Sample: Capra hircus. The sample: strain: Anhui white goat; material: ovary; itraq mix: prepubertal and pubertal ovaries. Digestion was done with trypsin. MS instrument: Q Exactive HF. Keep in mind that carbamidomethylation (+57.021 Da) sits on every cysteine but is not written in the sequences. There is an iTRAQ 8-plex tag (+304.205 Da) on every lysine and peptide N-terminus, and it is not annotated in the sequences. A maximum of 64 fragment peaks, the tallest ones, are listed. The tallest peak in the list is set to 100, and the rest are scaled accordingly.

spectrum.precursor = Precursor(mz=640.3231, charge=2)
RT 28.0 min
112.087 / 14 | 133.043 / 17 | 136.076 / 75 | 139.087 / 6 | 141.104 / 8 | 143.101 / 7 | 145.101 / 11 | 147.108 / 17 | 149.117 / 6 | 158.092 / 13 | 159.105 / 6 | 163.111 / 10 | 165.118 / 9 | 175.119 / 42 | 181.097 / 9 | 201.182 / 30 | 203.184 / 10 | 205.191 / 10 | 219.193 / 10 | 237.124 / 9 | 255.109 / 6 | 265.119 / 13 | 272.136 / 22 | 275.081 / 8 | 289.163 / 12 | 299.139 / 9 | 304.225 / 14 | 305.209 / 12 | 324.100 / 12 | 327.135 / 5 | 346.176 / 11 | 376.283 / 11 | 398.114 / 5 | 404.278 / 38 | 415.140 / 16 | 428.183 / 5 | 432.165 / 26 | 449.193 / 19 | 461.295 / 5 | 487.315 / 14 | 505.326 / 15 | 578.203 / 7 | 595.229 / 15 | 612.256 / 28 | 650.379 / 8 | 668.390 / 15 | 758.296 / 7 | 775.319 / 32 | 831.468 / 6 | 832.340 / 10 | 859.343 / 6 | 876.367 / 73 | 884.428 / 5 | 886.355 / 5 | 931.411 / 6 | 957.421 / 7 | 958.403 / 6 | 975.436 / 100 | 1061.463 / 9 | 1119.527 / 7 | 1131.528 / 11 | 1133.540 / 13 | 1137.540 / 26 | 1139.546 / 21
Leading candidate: VTYYCNR
Reliability: 0.99
Modifications: only the fixed ones
Chemical formula: C49[13C]7H86N15[15N]O16S
Calculated monoisotopic mass: 1278.6334 Da
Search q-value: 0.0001
Neutral mass: 1278.632 Da
Ions assigned: 175.119 = y1, 289.163 = y2, 449.193 = y3, 612.256 = y4, 775.319 = y5, 876.367 = y6, 404.278 = b1, 505.326 = b2, 668.390 = b3, 158.092 = y1-NH3, 272.136 = y2-NH3, 432.165 = y3-NH3, 595.229 = y4-NH3, 758.296 = y5-NH3, 859.343 = y6-NH3, 487.315 = b2-H2O, 650.379 = b3-H2O, 376.283 = a1, 237.124 = internal TY-CO, 265.119 = internal TY, 275.081 = internal CN, 299.139 = internal YY-CO, 324.100 = internal YC, 327.135 = internal YY, 428.183 = internal TYY, 112.087 = imm R-NH3, 133.043 = imm C(cam), 136.076 = imm Y